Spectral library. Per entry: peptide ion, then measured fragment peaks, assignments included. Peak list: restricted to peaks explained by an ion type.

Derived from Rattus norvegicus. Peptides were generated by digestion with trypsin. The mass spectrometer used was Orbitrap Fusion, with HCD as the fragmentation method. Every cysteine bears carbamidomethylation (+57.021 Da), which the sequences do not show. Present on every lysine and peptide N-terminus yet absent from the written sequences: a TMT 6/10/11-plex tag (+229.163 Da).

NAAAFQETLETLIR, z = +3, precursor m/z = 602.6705
mz:120.081 | RelativeIntensity:59 | annotation:Imm-F / mz:158.092 | RelativeIntensity:2 | annotation:y1-NH3+ / mz:175.119 | RelativeIntensity:17 | annotation:y1+ / mz:187.144 | RelativeIntensity:9 | annotation:int(TL-CO) / mz:213.087 | RelativeIntensity:5 | annotation:int(ET-H2O)
mz:215.139 | RelativeIntensity:5 | annotation:int(TL) / mz:230.170 | RelativeIntensity:4 | annotation:cleaved tag / mz:231.098 | RelativeIntensity:2 | annotation:int(ET) / mz:240.098 | RelativeIntensity:2 | annotation:int(QE-H2O) / mz:243.134 | RelativeIntensity:3 | annotation:int(LE)
mz:258.109 | RelativeIntensity:3 | annotation:int(QE) / mz:271.177 | RelativeIntensity:7 | annotation:y2-NH3+ / mz:276.134 | RelativeIntensity:6 | annotation:int(FQ) / mz:288.203 | RelativeIntensity:5 | annotation:y2+ / mz:326.171 | RelativeIntensity:6 | annotation:int(ETL-H2O)
mz:344.182 | RelativeIntensity:5 | annotation:int(ETL) / mz:344.214 | RelativeIntensity:9 | annotation:b1+ / mz:384.261 | RelativeIntensity:2 | annotation:y3-NH3+ / mz:387.256 | RelativeIntensity:6 | annotation:a2+ / mz:401.288 | RelativeIntensity:5 | annotation:y3+
mz:415.251 | RelativeIntensity:24 | annotation:b2+ / mz:458.293 | RelativeIntensity:6 | annotation:a3+ / mz:485.307 | RelativeIntensity:2 | annotation:y4-NH3+ / mz:486.288 | RelativeIntensity:58 | annotation:b3+ / mz:502.335 | RelativeIntensity:20 | annotation:y4+
mz:529.331 | RelativeIntensity:9 | annotation:a4+ / mz:540.301 | RelativeIntensity:2 | annotation:b4-NH3+ / mz:557.325 | RelativeIntensity:100 | annotation:b4+ / mz:613.367 | RelativeIntensity:5 | annotation:y5-H2O+ / mz:631.378 | RelativeIntensity:25 | annotation:y5+
mz:676.399 | RelativeIntensity:7 | annotation:a5+ / mz:704.394 | RelativeIntensity:22 | annotation:b5+ / mz:744.462 | RelativeIntensity:15 | annotation:y6+ / mz:804.457 | RelativeIntensity:2 | annotation:a6+ / mz:827.498 | RelativeIntensity:1 | annotation:y7-H2O+
mz:832.452 | RelativeIntensity:7 | annotation:b6+ / mz:845.509 | RelativeIntensity:19 | annotation:y7+ / mz:956.542 | RelativeIntensity:5 | annotation:y8-H2O+ / mz:961.495 | RelativeIntensity:3 | annotation:b7+ / mz:974.552 | RelativeIntensity:15 | annotation:y8+
mz:1044.531 | RelativeIntensity:2 | annotation:b8-H2O+ / mz:1084.599 | RelativeIntensity:1 | annotation:y9-H2O+ / mz:1085.586 | RelativeIntensity:5 | annotation:y9-NH3+ / mz:1102.609 | RelativeIntensity:4 | annotation:y9+
Chance of being right: 99%

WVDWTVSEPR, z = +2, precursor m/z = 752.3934
mz:158.092 | RelativeIntensity:6 | annotation:y1-NH3+ / mz:159.092 | RelativeIntensity:12 | annotation:Imm-W / mz:175.119 | RelativeIntensity:24 | annotation:y1+ / mz:230.170 | RelativeIntensity:100 | annotation:cleaved tag / mz:255.145 | RelativeIntensity:26 | annotation:y2-NH3+
mz:272.172 | RelativeIntensity:82 | annotation:y2+ / mz:388.255 | RelativeIntensity:12 | annotation:a1+ / mz:416.250 | RelativeIntensity:22 | annotation:b1+ / mz:515.318 | RelativeIntensity:9 | annotation:b2+ / mz:630.345 | RelativeIntensity:38 | annotation:b3+
mz:816.425 | RelativeIntensity:12 | annotation:b4+ / mz:874.441 | RelativeIntensity:27 | annotation:y7+ / mz:899.461 | RelativeIntensity:7 | annotation:b5-H2O+ / mz:917.471 | RelativeIntensity:11 | annotation:b5+ / mz:989.467 | RelativeIntensity:6 | annotation:y8+
mz:1085.556 | RelativeIntensity:6 | annotation:b7-H2O+ / mz:1088.535 | RelativeIntensity:8 | annotation:y9+ / mz:1103.577 | RelativeIntensity:5 | annotation:b7+ / mz:1232.614 | RelativeIntensity:5 | annotation:b8+
Chance of being right: 99%

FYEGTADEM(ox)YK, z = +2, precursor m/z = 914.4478
mz:136.076 | RelativeIntensity:5 | annotation:Imm-Y / mz:230.170 | RelativeIntensity:100 | annotation:cleaved tag / mz:349.244 | RelativeIntensity:13 | annotation:a1+ / mz:376.276 | RelativeIntensity:18 | annotation:y1+ / mz:377.240 | RelativeIntensity:15 | annotation:b1+
mz:512.308 | RelativeIntensity:7 | annotation:a2+ / mz:539.340 | RelativeIntensity:4 | annotation:y2+ / mz:540.303 | RelativeIntensity:7 | annotation:b2+ / mz:622.373 | RelativeIntensity:4 | annotation:y3-CH4SO+ / mz:641.350 | RelativeIntensity:7 | annotation:a3+
mz:669.345 | RelativeIntensity:8 | annotation:b3+ / mz:726.367 | RelativeIntensity:6 | annotation:b4+ / mz:827.416 | RelativeIntensity:4 | annotation:b5+ / mz:882.448 | RelativeIntensity:5 | annotation:parent-CH4SO++ / mz:1013.480 | RelativeIntensity:8 | annotation:b7+
mz:1142.521 | RelativeIntensity:5 | annotation:b8+
Chance of being right: 99%

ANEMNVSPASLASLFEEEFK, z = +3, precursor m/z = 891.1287
mz:120.081 | RelativeIntensity:12 | annotation:Imm-F / mz:141.102 | RelativeIntensity:10 | annotation:int(PA-CO) / mz:157.097 | RelativeIntensity:3 | annotation:int(SP-CO) / mz:169.097 | RelativeIntensity:10 | annotation:int(PA) / mz:173.128 | RelativeIntensity:11 | annotation:int(SL-CO)
mz:185.092 | RelativeIntensity:3 | annotation:int(SP) / mz:201.123 | RelativeIntensity:5 | annotation:int(SL) / mz:230.170 | RelativeIntensity:28 | annotation:cleaved tag / mz:238.119 | RelativeIntensity:43 | annotation:int(SPA-H2O) / mz:241.082 | RelativeIntensity:3 | annotation:int(EE-H2O)
mz:249.123 | RelativeIntensity:5 | annotation:int(FE-CO) / mz:254.150 | RelativeIntensity:7 | annotation:int(ASL-H2O) / mz:256.129 | RelativeIntensity:26 | annotation:int(SPA) / mz:259.093 | RelativeIntensity:3 | annotation:int(EE) / mz:272.161 | RelativeIntensity:3 | annotation:int(ASL)
mz:277.118 | RelativeIntensity:8 | annotation:int(FE) / mz:301.207 | RelativeIntensity:5 | annotation:b1+ / mz:343.162 | RelativeIntensity:3 | annotation:int(SPAS) / mz:369.214 | RelativeIntensity:3 | annotation:int(PASL) / mz:376.277 | RelativeIntensity:41 | annotation:y1+
mz:406.161 | RelativeIntensity:3 | annotation:int(FEE) / mz:415.251 | RelativeIntensity:7 | annotation:b2+ / mz:440.251 | RelativeIntensity:3 | annotation:int(PASLA) / mz:516.299 | RelativeIntensity:7 | annotation:a3+ / mz:523.345 | RelativeIntensity:42 | annotation:y2+
mz:544.294 | RelativeIntensity:36 | annotation:b3+ / mz:634.378 | RelativeIntensity:5 | annotation:y3-H2O+ / mz:647.340 | RelativeIntensity:5 | annotation:a4+ / mz:652.388 | RelativeIntensity:23 | annotation:y3+ / mz:675.334 | RelativeIntensity:31 | annotation:b4+
mz:761.382 | RelativeIntensity:8 | annotation:a5+ / mz:763.420 | RelativeIntensity:6 | annotation:y4-H2O+ / mz:781.430 | RelativeIntensity:24 | annotation:y4+ / mz:789.377 | RelativeIntensity:83 | annotation:b5+ / mz:860.451 | RelativeIntensity:17 | annotation:a6+
mz:888.446 | RelativeIntensity:62 | annotation:b6+ / mz:910.473 | RelativeIntensity:22 | annotation:y5+ / mz:947.483 | RelativeIntensity:7 | annotation:a7+ / mz:957.467 | RelativeIntensity:26 | annotation:b7-H2O+ / mz:975.477 | RelativeIntensity:100 | annotation:b7+
mz:1057.541 | RelativeIntensity:31 | annotation:y6+ / mz:1143.567 | RelativeIntensity:9 | annotation:b9+ / mz:1170.625 | RelativeIntensity:5 | annotation:y7+ / mz:1212.589 | RelativeIntensity:14 | annotation:b10-H2O+ / mz:1230.600 | RelativeIntensity:8 | annotation:b10+
mz:1257.657 | RelativeIntensity:9 | annotation:y8+ / mz:1328.695 | RelativeIntensity:5 | annotation:y9+
Chance of being right: 99%